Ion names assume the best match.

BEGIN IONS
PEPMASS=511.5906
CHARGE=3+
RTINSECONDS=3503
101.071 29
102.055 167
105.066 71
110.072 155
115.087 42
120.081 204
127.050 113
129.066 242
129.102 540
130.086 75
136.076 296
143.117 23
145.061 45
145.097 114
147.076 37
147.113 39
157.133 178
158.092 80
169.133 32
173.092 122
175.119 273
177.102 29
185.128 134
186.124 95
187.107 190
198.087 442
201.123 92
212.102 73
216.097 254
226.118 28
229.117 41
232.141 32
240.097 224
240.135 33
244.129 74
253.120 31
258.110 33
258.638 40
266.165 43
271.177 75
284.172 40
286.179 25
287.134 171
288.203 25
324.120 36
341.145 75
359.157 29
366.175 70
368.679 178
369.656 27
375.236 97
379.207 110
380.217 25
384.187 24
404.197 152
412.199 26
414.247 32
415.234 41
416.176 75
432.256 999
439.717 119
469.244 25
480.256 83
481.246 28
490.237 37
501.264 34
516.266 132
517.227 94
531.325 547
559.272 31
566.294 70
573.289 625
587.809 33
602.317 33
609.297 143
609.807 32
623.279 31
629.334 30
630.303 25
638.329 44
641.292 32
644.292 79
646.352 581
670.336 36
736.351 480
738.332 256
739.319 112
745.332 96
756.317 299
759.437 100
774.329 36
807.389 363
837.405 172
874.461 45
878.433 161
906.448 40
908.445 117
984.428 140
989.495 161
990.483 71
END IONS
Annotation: 175.119 is y(1) +R, 288.203 is y(2) +I, 375.236 is y(3) +S, 432.256 is y(4) +G, 531.325 is y(5) +V, 266.165 is y(5)^2+, 646.352 is y(6) +D, 759.437 is y(7) +I, 380.217 is y(7)^2+, 874.461 is y(8) +D, 989.495 is y(9) +D, 587.809 is y(11)^2+ +GK, 638.329 is y(12)^2+ +T, 258.110 is b(2) +EQ, 359.157 is b(3) +T, 416.176 is b(4) +G, 774.329 is b(7) +KDD, 623.279 is b(12)^2+, 158.092 is y(1)-NH3, 271.177 is y(2)-NH3, 414.247 is y(4)-H2O, 415.234 is y(4)-NH3, 629.334 is y(6)-NH3, 240.097 is b(2)-H2O, 341.145 is b(3)-H2O, 641.292 is b(6)-H2O, 756.317 is b(7)-H2O, 984.428 is b(9)-H2O, 102.055 is a(1), 226.118 is VGS-H2O internal, 244.129 is VGS internal, 287.134 is QTG internal, 101.071 is imm(Q)
ID: EQTGKDDIDVGSIR 99%
Modified residues: none; Precursor mass error: +1.4 ppm; Share of listed intensity explained: 37%; Bonds covered: 12 of 13; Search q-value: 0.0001; Source protein: Metacaspase (SHCRBa_190_D01_R_300, A0A059Q2Q7); Precursor neutral mass: 1531.750 Da; Stretches of unproven order: E1-Q2

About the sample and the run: Digestion: trypsin. For these measurements the instrument was Q Exactive.